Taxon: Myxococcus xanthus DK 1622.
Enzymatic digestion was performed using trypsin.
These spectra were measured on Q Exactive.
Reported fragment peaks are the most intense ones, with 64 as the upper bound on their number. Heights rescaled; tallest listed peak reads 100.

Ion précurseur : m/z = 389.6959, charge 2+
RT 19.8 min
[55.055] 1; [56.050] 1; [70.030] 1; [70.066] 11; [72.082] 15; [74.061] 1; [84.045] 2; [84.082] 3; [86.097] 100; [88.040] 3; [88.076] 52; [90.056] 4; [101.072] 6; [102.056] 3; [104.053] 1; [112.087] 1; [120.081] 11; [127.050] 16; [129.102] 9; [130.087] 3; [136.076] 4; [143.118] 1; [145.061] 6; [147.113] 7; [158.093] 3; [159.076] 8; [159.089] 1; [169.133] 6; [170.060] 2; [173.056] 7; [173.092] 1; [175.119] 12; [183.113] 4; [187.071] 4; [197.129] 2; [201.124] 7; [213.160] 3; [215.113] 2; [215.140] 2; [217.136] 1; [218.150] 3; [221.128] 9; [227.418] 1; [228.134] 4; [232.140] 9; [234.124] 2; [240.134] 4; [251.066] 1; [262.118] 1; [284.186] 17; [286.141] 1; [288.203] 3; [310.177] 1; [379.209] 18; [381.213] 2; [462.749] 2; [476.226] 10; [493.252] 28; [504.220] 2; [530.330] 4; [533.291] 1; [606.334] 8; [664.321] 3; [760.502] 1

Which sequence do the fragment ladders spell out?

The precursor at m/z 389.6959, charge 2+, has a neutral mass of 777.377 Da.

y series, read from the C-terminus, beginning at water plus a proton (19.018):
y1 175.119: +156.101 = R
y2 232.140: +57.021 = G
y3 379.209: +147.069 = F
y4 493.252: +114.043 = N
y5 606.334: +113.082 = L/I
Gap from the last y ion to MH+: 172.05 = a gap consistent with D + G

The b-ion series, read from the N-terminus, with a start of 1.007 (one proton):
b2 173.056: +172.049 = a gap consistent with D + G
b3 286.141: +113.085 = L/I

So far the sequence reads <172.049>LNFGR, with masses in place of the unread parts. Mass does not tell L from I, so L stands for either.

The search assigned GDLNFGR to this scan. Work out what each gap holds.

The gap of 172.049 is GD, calculated 172.048.
Peptide mass: 777.377 Da (calculated).

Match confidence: high, 99%
Annotation: 175.119 -> y1+ +R, 232.140 -> y2+ +G, 379.209 -> y3+ +F, 493.252 -> y4+ +N, 606.334 -> y5+ +L, 173.056 -> b2+ +GD, 286.141 -> b3+ +L, 158.093 -> y1-NH3+, 215.113 -> y2-NH3+, 476.226 -> y4-NH3+, 145.061 -> a2+, 228.134 -> int. LN, 234.124 -> int. NF-CO, 262.118 -> int. NF, 86.097 -> imm(L/I), 88.040 -> imm(D), 112.087 -> imm(R-NH3), 120.081 -> imm(F)